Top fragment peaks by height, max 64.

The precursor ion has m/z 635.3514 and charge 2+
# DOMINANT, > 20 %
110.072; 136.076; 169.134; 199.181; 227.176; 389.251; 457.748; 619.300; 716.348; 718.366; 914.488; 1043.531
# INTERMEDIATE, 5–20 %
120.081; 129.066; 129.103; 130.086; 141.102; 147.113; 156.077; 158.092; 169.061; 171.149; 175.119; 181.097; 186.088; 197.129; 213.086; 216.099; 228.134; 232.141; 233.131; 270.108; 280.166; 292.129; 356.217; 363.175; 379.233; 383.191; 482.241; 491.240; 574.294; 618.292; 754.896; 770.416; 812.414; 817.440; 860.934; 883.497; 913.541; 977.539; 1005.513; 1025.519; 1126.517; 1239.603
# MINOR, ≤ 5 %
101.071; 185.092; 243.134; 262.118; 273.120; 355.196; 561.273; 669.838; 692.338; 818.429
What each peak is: y8 914.488 | a2 199.181 | b2 227.176 | y6 718.366 | y8^2+ 457.748 | y5 619.300 | y9 1043.531 | int PV-CO 169.134 | y1 175.119 | int PV 197.129 | y7 817.440 | y4 491.240 | y1-NH3 158.092 | b3 356.217 | y2 232.141 | y9-H2O 1025.519 | int VQ 228.134 | int LE 243.134 | immonium Q 101.071
Match: LLEPVVQQMGR
Posterior probability: 0.99
Alternatives: nothing close
Formula: C55H96N16O16S | Theoretical neutral mass: 1268.6911 Da | Mass error: -2.2 ppm | Intensity explained: 52% | Cleavages seen: 8 of 10 | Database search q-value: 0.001 | From protein: URB2 ribosome biosis homolog (URB2, A0A8V0Y6N4) | Residues: 1105-1115 | Organism: Gallus gallus | Measured neutral mass: 1268.688 Da | Peptide ends: one end was not made by the enzyme | Order not fixed by the main ion series: Q8-M9

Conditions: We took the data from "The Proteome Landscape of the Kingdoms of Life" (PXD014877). Sample details: organism: Gallus gallus; fraction: high-pH fraction 7. The digest was prepared with trypsin. Setup: Q Exactive, HCD.